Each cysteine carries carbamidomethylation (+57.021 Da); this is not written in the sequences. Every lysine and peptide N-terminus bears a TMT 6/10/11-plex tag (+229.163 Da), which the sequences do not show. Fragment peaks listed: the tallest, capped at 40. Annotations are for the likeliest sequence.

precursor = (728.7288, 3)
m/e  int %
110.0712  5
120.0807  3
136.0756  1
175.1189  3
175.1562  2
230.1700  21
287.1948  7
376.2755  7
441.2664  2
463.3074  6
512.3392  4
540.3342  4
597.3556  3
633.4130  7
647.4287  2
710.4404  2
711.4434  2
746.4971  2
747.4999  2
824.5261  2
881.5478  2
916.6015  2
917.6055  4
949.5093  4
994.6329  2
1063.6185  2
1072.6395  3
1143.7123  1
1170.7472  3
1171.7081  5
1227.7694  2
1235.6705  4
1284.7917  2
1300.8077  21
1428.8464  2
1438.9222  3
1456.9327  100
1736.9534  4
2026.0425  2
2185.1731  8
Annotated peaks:
120.08 immonium F
175.12 y1
230.17 cleaved tag
949.51 y9
1063.62 b5
1235.67 b7
Sequence: VFDKDGN[+0.9840]GFVSAAELR
Certainty: 50%
Precursor neutral mass: 2183.165 Da

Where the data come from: Organism(s): Homo sapiens. Recorded for this sample: material: esophageal biopsy; multiplexed: Barrett's esophagus, paired adjacent normal and non-Barrett's control biopsies. enzyme=trypsin. Measured on Q Exactive HF-X. Fragments with a clear isotope pattern were recalculated as singly charged ions.